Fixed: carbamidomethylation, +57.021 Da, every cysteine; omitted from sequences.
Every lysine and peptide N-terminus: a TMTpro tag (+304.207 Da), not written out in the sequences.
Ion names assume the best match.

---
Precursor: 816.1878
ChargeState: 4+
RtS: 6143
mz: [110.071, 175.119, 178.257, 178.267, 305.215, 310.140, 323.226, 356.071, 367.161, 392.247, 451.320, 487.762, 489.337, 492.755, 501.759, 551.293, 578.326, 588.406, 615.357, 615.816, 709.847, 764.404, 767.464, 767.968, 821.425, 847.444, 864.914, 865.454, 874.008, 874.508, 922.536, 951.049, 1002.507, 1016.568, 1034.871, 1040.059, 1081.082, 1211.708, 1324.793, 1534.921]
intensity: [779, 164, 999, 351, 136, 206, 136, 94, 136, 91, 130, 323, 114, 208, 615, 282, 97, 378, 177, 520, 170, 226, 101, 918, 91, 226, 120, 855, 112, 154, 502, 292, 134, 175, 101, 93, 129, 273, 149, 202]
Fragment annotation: 110.071 = immonium H; 175.119 = y1; 305.215 = intact tag; 310.140 = internal PPD; 367.161 = internal GPPD; 392.247 = b1; 492.755 = b5-H2O++; 501.759 = b5++; 551.293 = b6++; 578.326 = b2; 615.357 = y14+++; 615.816 = b7++; 709.847 = b9++; 764.404 = b3; 767.968 = y11++; 847.444 = b4-H2O; 865.454 = b4; 874.008 = y13++; 874.508 = y13++ isotope; 922.536 = y14++; 951.049 = y15++; 1002.507 = b5; 1016.568 = y16++; 1081.082 = y17++; 1211.708 = y8; 1324.793 = y9; 1534.921 = y11
Ranking:
  SWWTHVEMGPPDPILGVTEAFKR | 99%
Modifications: only the fixed ones; Formula: C139[13C]14H231N33[15N]4O39S; Calculated monoisotopic mass: 3260.7302 Da; Precursor error: -2.5 ppm; Cleavages seen: 14 of 22; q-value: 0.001; Species: Mus musculus; Neutral mass: 3260.722 Da; Peptide ends: one end was not made by the enzyme

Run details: Sample organism: Mus musculus. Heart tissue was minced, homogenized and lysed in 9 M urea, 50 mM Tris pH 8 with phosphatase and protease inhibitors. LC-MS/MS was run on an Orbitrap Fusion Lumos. Conditions of this sample: material: heart. Proteolysis: trypsin. Instrument: Orbitrap Fusion Lumos; fragmentation: HCD.